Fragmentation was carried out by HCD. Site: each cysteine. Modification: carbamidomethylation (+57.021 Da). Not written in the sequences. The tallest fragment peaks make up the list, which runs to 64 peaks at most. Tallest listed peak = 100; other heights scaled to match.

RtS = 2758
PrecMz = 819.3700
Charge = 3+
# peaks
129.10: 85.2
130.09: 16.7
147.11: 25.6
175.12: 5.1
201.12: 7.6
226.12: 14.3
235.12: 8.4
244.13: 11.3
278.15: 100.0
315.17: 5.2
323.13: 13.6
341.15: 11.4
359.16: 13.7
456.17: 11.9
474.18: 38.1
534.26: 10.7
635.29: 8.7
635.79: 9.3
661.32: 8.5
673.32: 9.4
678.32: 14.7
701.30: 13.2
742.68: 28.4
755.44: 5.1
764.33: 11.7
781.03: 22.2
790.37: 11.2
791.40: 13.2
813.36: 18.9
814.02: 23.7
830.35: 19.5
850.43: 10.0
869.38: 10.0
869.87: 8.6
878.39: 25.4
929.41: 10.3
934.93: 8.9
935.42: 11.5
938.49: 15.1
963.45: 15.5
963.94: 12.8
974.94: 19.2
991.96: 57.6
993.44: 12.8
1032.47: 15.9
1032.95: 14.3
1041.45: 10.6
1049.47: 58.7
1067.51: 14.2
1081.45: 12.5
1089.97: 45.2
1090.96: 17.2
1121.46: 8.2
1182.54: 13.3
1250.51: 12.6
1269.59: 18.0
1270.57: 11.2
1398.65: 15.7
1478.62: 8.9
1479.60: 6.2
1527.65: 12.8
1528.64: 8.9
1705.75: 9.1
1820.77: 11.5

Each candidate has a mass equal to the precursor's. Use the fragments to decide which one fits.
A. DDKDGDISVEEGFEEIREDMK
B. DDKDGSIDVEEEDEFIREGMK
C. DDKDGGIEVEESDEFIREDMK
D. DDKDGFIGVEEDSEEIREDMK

C = DDKDGGIEVEESDEFIREDMK.

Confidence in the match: 0.99
Identified fragments: 147.11 [y(1)] | 278.15 [y(2)] | 678.32 [y(5)] | 791.40 [y(6)] | 938.49 [y(7)] | 1067.51 [y(8)] | 534.26 [y(8)++] | 1182.54 [y(9)] | 1269.59 [y(10)] | 635.29 [y(10)++] | 1527.65 [y(12)] | 764.33 [y(12)++] | 878.39 [y(14)++] | 934.93 [y(15)++] | 963.45 [y(16)++] | 991.96 [y(17)++] | 1049.47 [y(18)++] | 781.03 [y(20)+++] | 359.16 [b(3)] | 474.18 [b(4)] | 701.30 [b(7)] | 830.35 [b(8)] | 929.41 [b(9)] | 1032.47 [b(18)++] | 1089.97 [b(19)++] | 129.10 [y(1)-H2O] | 130.09 [y(1)-NH3] | 869.38 [y(14)-H2O++] | 869.87 [y(14)-NH3++] | 341.15 [b(3)-H2O] | 456.17 [b(4)-H2O] | 1041.45 [b(10)-NH3] | 1081.45 [b(19)-NH3++] | 673.32 [a(7)] | 813.36 [prec-H2O+++] | 244.13 [internal DK] | 635.79 [y(10)++ M+1] | 935.42 [y(15)++ M+1]